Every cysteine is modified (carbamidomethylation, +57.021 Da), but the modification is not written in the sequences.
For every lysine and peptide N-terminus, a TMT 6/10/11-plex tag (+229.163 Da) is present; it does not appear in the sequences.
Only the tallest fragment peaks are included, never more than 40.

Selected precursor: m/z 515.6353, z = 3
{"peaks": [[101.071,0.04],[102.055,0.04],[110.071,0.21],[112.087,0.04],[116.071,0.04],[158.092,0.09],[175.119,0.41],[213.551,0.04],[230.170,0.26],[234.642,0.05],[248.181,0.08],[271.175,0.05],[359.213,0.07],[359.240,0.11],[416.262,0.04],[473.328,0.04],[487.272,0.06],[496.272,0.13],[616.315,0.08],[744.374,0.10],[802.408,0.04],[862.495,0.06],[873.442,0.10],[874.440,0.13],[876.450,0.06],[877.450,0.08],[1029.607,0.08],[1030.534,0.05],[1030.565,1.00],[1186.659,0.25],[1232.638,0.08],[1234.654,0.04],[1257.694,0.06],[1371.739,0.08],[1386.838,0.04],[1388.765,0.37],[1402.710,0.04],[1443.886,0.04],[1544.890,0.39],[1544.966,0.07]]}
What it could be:
1. AANKNNDALR, 0.55
Labelled peaks: 175.119 y1; 359.240 y3; 1186.659 b7; 1257.694 b8; 158.092 y1-NH3; 271.175 y2-NH3; 1544.890 p; 112.087 imm R-NH3; 230.170 cleaved tag

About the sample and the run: Sample organism: Homo sapiens. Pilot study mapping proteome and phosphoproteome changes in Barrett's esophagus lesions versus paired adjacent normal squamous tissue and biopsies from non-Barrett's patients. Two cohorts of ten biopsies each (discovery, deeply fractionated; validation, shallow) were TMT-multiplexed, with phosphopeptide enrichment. Experimental condition: material: esophageal biopsy; multiplexed: Barrett's esophagus, paired adjacent normal and non-Barrett's control biopsies. Protein cleavage by trypsin. Analysis was carried out on Q Exactive HF-X. These are deconvoluted peaks, so an ion of higher charge, the precursor included, can appear at its 1+ m/z.